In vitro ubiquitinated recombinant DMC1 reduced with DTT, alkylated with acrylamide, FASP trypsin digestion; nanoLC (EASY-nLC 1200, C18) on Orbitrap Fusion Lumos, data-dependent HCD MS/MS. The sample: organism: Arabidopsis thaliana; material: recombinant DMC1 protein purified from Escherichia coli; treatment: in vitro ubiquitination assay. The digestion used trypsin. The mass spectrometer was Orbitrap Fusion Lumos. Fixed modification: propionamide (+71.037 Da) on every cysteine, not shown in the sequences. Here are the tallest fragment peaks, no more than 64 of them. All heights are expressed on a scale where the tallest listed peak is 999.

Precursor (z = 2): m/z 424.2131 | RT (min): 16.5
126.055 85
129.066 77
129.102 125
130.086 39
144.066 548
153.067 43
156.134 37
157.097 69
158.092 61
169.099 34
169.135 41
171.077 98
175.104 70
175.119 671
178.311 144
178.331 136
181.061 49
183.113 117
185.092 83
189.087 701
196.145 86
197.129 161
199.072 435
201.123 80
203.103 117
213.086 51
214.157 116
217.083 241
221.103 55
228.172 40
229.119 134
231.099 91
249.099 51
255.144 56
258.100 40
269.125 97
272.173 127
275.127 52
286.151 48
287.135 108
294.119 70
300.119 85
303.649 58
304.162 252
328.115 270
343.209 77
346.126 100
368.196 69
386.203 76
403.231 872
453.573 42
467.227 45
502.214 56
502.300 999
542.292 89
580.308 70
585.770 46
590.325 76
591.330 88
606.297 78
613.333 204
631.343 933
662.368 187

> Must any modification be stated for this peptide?
No modification to report.

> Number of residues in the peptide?
Number of residues: 7.

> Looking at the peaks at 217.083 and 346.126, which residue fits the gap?
The separation is 129.043, consistent with glutamate (E) at residue mass 129.043.

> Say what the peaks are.
175.119 -> y1 +R, 304.162 -> y2 +E, 403.231 -> y3 +V, 502.300 -> y4 +V, 631.343 -> y5 +E, 217.083 -> b2 +DT, 346.126 -> b3 +E, 158.092 -> y1-17, 286.151 -> y2-18, 287.135 -> y2-17, 386.203 -> y3-17, 613.333 -> y5-18, 199.072 -> b2-18, 328.115 -> b3-18, 189.087 -> a2, 201.123 -> internal EV-28, 203.103 -> internal TE-28, 213.086 -> internal TE-18, 229.119 -> internal EV, 231.099 -> internal TE

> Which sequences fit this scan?
DTEVVER
Reliability: 0.98
Other possibilities: nothing close

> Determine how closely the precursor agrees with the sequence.
The calculated m/z comes out at 424.2114, for an error of +3.9 ppm.

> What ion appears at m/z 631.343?
mz=631.343; ion=y5; description=the last 5 residues (EVVER), charge 1+

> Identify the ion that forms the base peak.
The peak at m/z 502.300 comes from y4, that is, the last 4 residues (VVER), charge 1+.

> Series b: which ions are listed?
b2 and b3.